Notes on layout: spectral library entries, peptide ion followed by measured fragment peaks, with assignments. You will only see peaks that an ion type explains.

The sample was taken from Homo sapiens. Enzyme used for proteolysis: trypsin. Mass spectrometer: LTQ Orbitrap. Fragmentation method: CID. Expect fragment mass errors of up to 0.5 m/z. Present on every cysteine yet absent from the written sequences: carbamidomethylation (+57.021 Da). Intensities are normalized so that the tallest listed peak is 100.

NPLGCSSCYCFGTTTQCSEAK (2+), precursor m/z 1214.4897
434.25: 12 y4; 594.27: 23 y5; 722.29: 14 y6;
823.40: 41 y7; 824.38: 12 y7 13C; 876.44: 12 b8;
924.37: 53 y8; 925.36: 20 y8 13C; 1022.46: 15 b9-17;
1025.50: 27 y9; 1026.51: 15 y9 13C; 1039.39: 23 b9;
1052.60: 49 y18^2+; 1064.47: 12 y10-18; 1082.44: 96 y10;
1083.52: 53 y10 13C; 1109.13: 67 y19^2+; 1157.71: 100 y20^2+;
1182.49: 16 b10-17; 1183.41: 12 b10-17 13C; 1199.41: 26 b10;
1200.39: 11 b10 13C; 1229.60: 36 y11; 1230.53: 33 y11 13C;
1346.49: 25 b11; 1347.58: 20 b11 13C; 1389.56: 64 y12;
1390.58: 42 y12 13C; 1487.56: 15 b13-17; 1552.61: 45 y13;
1553.58: 17 y13 13C; 1688.60: 15 b15-18; 1712.65: 27 y14;
1713.66: 23 y14 13C; 1799.73: 25 y15; 1800.68: 18 y15 13C;
1834.61: 12 b16; 1835.74: 12 b16 13C; 1886.72: 21 y16;
1887.67: 20 y16 13C
Match confidence: very high, 99%